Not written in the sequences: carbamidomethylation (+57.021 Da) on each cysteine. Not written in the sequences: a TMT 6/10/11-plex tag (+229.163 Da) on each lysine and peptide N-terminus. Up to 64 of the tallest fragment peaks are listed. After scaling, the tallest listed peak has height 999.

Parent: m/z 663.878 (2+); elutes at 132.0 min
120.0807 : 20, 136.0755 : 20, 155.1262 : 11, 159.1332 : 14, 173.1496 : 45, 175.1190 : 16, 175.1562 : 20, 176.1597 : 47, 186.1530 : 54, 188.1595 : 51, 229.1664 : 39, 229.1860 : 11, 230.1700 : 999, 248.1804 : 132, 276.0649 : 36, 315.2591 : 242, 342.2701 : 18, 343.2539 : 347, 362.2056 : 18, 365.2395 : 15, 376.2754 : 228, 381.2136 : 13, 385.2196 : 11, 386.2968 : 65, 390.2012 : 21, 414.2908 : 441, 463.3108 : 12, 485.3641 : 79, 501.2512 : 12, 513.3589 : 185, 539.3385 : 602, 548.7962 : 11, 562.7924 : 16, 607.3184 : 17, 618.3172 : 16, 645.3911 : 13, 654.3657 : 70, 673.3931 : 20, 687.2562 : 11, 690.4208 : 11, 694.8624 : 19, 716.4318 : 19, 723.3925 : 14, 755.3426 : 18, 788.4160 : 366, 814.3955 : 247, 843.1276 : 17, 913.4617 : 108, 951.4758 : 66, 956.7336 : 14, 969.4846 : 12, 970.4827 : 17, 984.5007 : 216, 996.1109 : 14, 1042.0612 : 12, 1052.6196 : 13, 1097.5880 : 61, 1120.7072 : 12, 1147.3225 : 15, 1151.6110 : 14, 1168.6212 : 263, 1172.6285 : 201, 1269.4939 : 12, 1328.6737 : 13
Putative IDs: {"LAVCDYK": "confident"}
PTMs: only the fixed ones
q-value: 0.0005
Protein: Plectin (PLEC, Q15149)
Residues the ladder does not order: none
Fragment annotation: 136.0755 is imm. Y, 230.1700 is whole tag, 276.0649 is internal-CD, 315.2591 is a1, 343.2539 is b1, 376.2754 is y1, 386.2968 is a2, 414.2908 is b2, 485.3641 is a3, 513.3589 is b3, 539.3385 is y2, 645.3911 is a4, 654.3657 is y3, 673.3931 is b4, 788.4160 is b5, 814.3955 is y4, 913.4617 is y5, 951.4758 is b6, 984.5007 is y6

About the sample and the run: Organism(s): Homo sapiens. Conditions of this sample: material: lung tissue; clinical group: never-smoker lung adenocarcinoma without EGFR or ALK alteration; extract: tryptic peptides, high-pH reversed-phase fraction, global proteome; fraction: 10. Enzyme: trypsin. Tandem mass spectra were obtained on Q Exactive by means of HCD fragmentation.